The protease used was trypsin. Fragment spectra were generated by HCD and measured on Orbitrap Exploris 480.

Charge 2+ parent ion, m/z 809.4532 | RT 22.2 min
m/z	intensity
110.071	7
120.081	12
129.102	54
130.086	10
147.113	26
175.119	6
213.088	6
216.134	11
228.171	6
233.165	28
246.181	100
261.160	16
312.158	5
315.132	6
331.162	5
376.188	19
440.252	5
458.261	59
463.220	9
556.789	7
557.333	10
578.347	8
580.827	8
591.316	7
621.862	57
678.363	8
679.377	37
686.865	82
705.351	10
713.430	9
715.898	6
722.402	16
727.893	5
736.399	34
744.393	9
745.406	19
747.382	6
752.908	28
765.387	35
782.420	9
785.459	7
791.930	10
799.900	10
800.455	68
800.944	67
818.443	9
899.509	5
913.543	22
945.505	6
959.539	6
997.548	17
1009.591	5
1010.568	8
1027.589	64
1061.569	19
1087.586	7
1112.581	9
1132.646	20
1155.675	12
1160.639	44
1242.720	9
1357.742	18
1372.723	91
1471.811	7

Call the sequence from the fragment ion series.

For the precursor at m/z 809.4532 in charge state 2+, the neutral mass is 1616.892 Da.

For the y series, read from the C-terminus and start from water plus a proton (19.018):
y1 147.113: +128.095 = K
y2 246.181: +99.068 = V
y4 458.261: +212.080 = perhaps D + P (order unknown)
y5 557.333: +99.072 = V
y6 713.430: +156.097 = R
y7 800.455: +87.025 = S
y8 913.543: +113.088 = L/I
y9 1027.589: +114.046 = N
y10 1155.675: +128.086 = K
y11 1242.720: +87.045 = S
y12 1357.742: +115.022 = D
MH+ exceeds the last y ion by 260.16, corresponding to perhaps F + L/I (order unknown)

b ladder, read from the N-terminal end, beginning with a proton (1.007):
b2 261.160: +260.153 = perhaps F + L/I (order unknown)
b3 376.188: +115.028 = D
b4 463.220: +87.032 = S
b5 591.316: +128.096 = K
b6 705.351: +114.035 = N
b7 818.443: +113.092 = L/I
b9 1061.569: +243.126 = perhaps D + K, or R + S (order unknown)
b10 1160.639: +99.070 = V
b12 1372.723: +212.084 = perhaps D + P (order unknown)
b13 1471.811: +99.088 = V
Going from the last b ion to the whole peptide (MH+ minus water): 128.08 = K

The steps fix {260.153}DSKNLSRV{212.084}VK, where a mass stands for residues that they leave open. Read L as L or I.

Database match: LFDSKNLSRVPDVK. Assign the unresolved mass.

LF weighs 260.152, for the gap of 260.153.
PD weighs 212.080, for the gap of 212.084.
Its calculated mass is 1616.889 Da, and the precursor gives 1616.892.

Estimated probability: 0.99
Marked peaks: 120.08: imm F, 129.10: y1-H2O+, 130.09: y1-NH3+, 147.11: y1+, 213.09: internal PD, 216.13: internal SK, 228.17: y2-H2O+, 233.17: a2+, 246.18: y2+, 261.16: b2+, 312.16: internal VPD, 331.16: internal DSK, 376.19: b3+, 440.25: y4-H2O+, 458.26: y4+, 463.22: b4+, 557.33: y5+, 578.35: y10++, 580.83: b10++, 591.32: b5+, 621.86: y11++, 679.38: y12++, 686.87: b12++, 705.35: b6+, 713.43: y6+, 727.89: b13-NH3++, 736.40: b13++, 744.39: y13-NH3++, 752.91: y13++, 800.46: y7+, 800.94: precursor-NH3++, 818.44: b7+, 913.54: y8+, 1009.59: y9-H2O+, 1010.57: y9-NH3+, 1027.59: y9+, 1061.57: b9+, 1132.65: a10+, 1155.68: y10+, 1160.64: b10+, 1242.72: y11+, 1357.74: y12+, 1372.72: b12+, 1471.81: b13+